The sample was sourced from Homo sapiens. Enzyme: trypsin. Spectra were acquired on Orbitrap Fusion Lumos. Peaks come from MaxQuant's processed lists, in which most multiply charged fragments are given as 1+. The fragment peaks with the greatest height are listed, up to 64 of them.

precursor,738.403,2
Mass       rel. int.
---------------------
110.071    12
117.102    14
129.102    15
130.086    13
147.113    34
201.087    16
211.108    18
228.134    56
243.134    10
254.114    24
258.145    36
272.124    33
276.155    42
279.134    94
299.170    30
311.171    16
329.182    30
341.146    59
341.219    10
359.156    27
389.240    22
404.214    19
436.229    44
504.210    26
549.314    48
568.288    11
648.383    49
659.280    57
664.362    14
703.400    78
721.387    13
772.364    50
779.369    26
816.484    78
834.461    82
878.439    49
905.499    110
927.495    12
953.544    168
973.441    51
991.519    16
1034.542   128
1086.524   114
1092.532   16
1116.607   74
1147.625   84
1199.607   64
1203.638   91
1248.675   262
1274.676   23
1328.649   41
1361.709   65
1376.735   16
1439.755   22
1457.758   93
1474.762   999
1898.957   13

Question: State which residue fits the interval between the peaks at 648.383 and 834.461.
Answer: Observed difference: 186.078. Matching residue: tryptophan (W). Residue mass: 186.079.

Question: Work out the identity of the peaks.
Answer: imm H (110.07), b2-NH3 (211.11), b2 (228.13), y3 (299.17), b3-H2O (311.17), b3 (329.18), y4 (436.23), y5 (549.31), y6 (648.38), y7 (834.46), y8 (905.50), b8 (927.50), y9 (1034.54), y10 (1147.63), y11 (1248.68), y12 (1376.74)

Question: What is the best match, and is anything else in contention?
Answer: VQTLEAWVIHGGR(+10)
Chance of being right: 99%

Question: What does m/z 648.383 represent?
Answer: At m/z 648.383: y6, corresponding to the last 6 residues (VIHGGR), charge 1+.

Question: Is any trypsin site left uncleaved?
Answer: There are none.

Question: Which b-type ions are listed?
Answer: b2, b3 and b8.

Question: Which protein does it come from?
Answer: ADP-ribosyl cyclase/cyclic ADP-ribose hydrolase 1 (CD38, P28907), residues 235 to 247.